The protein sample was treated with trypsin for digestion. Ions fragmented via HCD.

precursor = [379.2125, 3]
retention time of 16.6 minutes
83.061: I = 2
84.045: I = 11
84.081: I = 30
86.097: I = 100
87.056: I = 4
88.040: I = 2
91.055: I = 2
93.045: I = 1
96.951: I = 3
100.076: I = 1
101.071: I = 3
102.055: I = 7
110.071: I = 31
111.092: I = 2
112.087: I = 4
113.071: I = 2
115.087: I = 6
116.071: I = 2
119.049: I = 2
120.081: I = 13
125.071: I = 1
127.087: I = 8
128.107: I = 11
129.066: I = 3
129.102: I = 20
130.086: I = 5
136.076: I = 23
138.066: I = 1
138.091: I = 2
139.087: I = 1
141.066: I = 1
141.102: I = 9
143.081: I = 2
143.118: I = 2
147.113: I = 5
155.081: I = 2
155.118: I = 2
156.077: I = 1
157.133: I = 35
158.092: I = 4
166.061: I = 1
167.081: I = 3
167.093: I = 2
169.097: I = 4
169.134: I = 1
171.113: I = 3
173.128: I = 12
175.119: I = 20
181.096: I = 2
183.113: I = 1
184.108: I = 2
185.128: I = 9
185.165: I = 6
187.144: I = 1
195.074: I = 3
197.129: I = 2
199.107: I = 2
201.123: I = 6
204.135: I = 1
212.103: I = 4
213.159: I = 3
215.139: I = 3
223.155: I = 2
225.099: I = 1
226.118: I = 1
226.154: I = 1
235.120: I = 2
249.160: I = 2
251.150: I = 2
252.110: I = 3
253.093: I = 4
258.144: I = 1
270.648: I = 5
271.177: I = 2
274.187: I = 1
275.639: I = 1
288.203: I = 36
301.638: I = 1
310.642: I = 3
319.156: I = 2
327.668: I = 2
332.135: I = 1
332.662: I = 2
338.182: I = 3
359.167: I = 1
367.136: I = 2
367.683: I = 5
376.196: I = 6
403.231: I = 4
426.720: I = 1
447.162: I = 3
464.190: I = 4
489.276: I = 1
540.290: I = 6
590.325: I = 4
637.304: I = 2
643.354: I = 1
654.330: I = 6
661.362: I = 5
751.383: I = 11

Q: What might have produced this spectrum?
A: ALVTPNHDIR
Estimated confidence: 99%
Other contenders: -

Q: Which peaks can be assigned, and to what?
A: 86.097 -> immonium L/I; 87.056 -> immonium N; 88.040 -> immonium D; 110.071 -> immonium H; 112.087 -> immonium R-NH3; 157.133 -> a2; 158.092 -> y1-NH3; 171.113 -> int(TP-CO); 173.128 -> int(VT-CO); 175.119 -> y1; 181.096 -> int(TP-H2O); 183.113 -> int(VT-H2O); 184.108 -> int(PN-CO); 185.128 -> b2; 185.165 -> int(LV-CO); 199.107 -> int(TP); 201.123 -> int(VT); 212.103 -> int(PN); 213.159 -> int(LV); 225.099 -> int(HD-CO); 252.110 -> int(NH); 253.093 -> int(HD); 270.648 -> y4^2; 271.177 -> y2-NH3; 288.203 -> y2; 319.156 -> y5-NH3^2; 327.668 -> y5^2; 367.136 -> int(NHD); 367.683 -> y6-NH3^2; 376.196 -> y6^2; 403.231 -> y3; 426.720 -> y7^2; 464.190 -> int(PNHD); 540.290 -> y4; 637.304 -> y5-NH3; 654.330 -> y5; 751.383 -> y6

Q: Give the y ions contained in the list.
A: y1, y2, y3, y4, y5, y6 and y7.

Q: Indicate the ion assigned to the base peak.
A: m/z 86.097 is labelled immonium L/I, which refers to the immonium ion of leucine or isoleucine.

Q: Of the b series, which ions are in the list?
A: b2.

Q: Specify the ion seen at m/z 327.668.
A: You are looking at y5^2 at m/z 327.668, which corresponds to the last 5 residues (NHDIR), charge 2+.